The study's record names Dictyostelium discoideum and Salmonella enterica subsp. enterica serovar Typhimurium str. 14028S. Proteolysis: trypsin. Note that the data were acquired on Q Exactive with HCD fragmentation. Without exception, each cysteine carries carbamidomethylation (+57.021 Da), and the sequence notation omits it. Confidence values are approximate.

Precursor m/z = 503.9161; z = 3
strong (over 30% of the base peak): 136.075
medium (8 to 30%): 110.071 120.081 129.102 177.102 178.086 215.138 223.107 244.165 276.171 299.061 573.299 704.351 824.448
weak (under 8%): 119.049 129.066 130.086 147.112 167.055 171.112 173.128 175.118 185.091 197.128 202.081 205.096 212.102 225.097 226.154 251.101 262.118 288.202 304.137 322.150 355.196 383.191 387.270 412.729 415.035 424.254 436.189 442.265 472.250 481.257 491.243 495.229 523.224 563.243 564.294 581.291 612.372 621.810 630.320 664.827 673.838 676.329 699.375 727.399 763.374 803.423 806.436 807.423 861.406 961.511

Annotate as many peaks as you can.
136.075	imm(Y)
824.448	y8
244.165	y2
223.107	a2
110.071	imm(H)
573.299	y11(2+)
129.102	y1-H2O
251.101	b2
147.112	y1
612.372	y6
481.257	y9(2+)
226.154	y2-H2O
442.265	y4
673.838	y13(2+)
424.254	y4-H2O
412.729	y8(2+)
564.294	y11-H2O(2+)
806.436	y8-H2O
727.399	y7
630.320	y12(2+)
322.150	internal PSH
202.081	internal SN
304.137	internal PSH-H2O
472.250	y9-H2O(2+)
130.086	y1-NH3
581.291	internal PN[Deamidated]GLPT
225.097	internal SH
355.196	y7-H2O(2+)
807.423	y8-NH3
185.091	internal PS
383.191	internal PN[Deamidated]GL
664.827	y13-H2O(2+)
621.810	y12-NH3(2+)
212.102	internal NP
961.511	y9
171.112	internal GL

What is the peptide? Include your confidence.
YSNPSHPN[Deamidated]GLPTPK
Confidence in the match: confident, 99%

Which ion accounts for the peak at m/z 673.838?
m/z 673.838 = y13(2+); the last 13 residues (SNPSHPNGLPTPK), charge 2+.

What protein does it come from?
Crystal protein (cryS, P21837, Dictyostelium discoideum), residues 483 to 496.